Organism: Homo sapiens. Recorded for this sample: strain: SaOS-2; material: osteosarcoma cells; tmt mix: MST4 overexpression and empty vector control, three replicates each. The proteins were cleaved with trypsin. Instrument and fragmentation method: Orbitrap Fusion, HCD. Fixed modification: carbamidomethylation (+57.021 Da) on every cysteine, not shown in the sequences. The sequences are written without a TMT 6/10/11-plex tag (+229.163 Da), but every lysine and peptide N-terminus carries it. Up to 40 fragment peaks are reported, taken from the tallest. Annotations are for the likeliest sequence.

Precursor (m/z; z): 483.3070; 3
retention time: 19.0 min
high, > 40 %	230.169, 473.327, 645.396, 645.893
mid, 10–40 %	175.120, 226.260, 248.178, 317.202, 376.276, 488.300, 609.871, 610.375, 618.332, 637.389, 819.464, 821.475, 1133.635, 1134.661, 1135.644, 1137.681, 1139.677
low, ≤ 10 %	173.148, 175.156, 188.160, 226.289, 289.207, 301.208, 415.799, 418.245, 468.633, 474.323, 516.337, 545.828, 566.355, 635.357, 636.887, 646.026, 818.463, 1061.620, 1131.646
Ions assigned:
230.169 → cleaved tag
289.207 → a1
317.202 → b1
376.276 → y1
415.799 → y3^2+
418.245 → b2
473.327 → y2
488.300 → b5^2+
566.355 → y6^2+
618.332 → b4
Best hit: STAEKPK
Confidence: 99%
Runners-up: none close
Precursor mass error: -1.6 ppm | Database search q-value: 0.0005 | Protein: DNA (cytosine-5)-methyltransferase 3A (DNMT3A, Q9Y6K1) | Protein's organism: Homo sapiens